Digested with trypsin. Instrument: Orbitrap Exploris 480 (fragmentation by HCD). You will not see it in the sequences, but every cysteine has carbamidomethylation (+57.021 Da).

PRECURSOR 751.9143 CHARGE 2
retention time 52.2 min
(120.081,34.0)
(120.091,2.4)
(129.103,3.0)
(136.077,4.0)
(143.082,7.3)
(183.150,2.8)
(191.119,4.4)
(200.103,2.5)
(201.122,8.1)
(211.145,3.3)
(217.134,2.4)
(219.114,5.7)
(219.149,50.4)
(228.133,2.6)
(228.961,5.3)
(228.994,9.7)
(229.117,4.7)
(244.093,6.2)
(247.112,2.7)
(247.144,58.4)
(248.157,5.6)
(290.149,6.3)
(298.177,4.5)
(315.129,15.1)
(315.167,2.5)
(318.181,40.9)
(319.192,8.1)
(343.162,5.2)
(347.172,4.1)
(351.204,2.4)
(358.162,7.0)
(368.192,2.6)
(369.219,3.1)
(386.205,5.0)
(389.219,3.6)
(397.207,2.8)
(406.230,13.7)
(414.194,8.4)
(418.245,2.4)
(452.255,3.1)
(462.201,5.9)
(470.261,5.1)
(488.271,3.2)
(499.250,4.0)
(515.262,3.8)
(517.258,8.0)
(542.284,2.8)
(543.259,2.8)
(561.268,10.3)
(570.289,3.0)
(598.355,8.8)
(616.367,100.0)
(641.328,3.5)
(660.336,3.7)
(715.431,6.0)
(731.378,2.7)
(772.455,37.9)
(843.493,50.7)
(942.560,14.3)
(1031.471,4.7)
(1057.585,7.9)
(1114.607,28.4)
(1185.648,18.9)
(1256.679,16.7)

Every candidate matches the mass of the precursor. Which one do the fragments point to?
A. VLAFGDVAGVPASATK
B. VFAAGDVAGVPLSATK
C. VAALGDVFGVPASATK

Option B: VFAAGDVAGVPLSATK. The matched b and y ions number 3 for A, 18 for B and 3 for C.

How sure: confident
Interpreted peaks:
248.157 → y2
319.192 → y3
406.230 → y4
616.367 → y6
715.431 → y7
772.455 → y8
843.493 → y9
942.560 → y10
1057.585 → y11
1114.607 → y12
1185.648 → y13
1256.679 → y14
247.144 → b2
318.181 → b3
389.219 → b4
561.268 → b6
660.336 → b7
731.378 → b8
129.103 → y1-H2O
598.355 → y6-H2O
543.259 → b6-H2O
219.149 → a2
143.082 → internal AA
183.150 → internal PL-CO
191.119 → internal FA-CO
200.103 → internal AAG
201.122 → internal LS
211.145 → internal PL
219.114 → internal FA
228.133 → internal VAG
244.093 → internal AGD
290.149 → internal FAA
298.177 → internal PLS
315.129 → internal AAGD
343.162 → internal AGDV
347.172 → internal FAAG
470.261 → internal PLSAT
120.081 → imm. F